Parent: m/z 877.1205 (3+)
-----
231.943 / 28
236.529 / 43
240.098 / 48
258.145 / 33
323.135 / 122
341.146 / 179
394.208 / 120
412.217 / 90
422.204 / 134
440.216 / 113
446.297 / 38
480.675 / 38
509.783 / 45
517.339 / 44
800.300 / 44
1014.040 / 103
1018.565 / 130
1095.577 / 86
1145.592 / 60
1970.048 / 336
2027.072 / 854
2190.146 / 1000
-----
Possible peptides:
1. [-17.0265]-QQTVYGPLMEYIADNRIHAVSIK | 0.90
Mods: cyclisation to pyroglutamate on the N-terminus; Chemical formula: C118H185N31O35S; Calculated mass: 2628.3370 Da; Mass error: +1.0 ppm; Explained intensity: 86%; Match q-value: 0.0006; Measured neutral mass: 2628.340 Da
Peaks accounted for:
b2	240.10
int(AVS)	258.15
b3-18	323.14
b3	341.15
a4	412.22
b4-18	422.20
b4	440.22
y4	446.30
y5	517.34
y18^2+	1014.04
y19^2+	1095.58
y17	1970.05
y18	2027.07
y19	2190.15

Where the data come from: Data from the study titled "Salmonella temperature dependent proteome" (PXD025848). Sample species: Salmonella enterica subsp. enterica serovar Typhimurium str. 14028S. Conditions of this sample: strain: 14028s (NCTC 12023); genotype: wild type; material: whole cell lysate; treatment: growth temperature 20 °C; medium: LB medium. Protease: trypsin. Instrument | Q Exactive.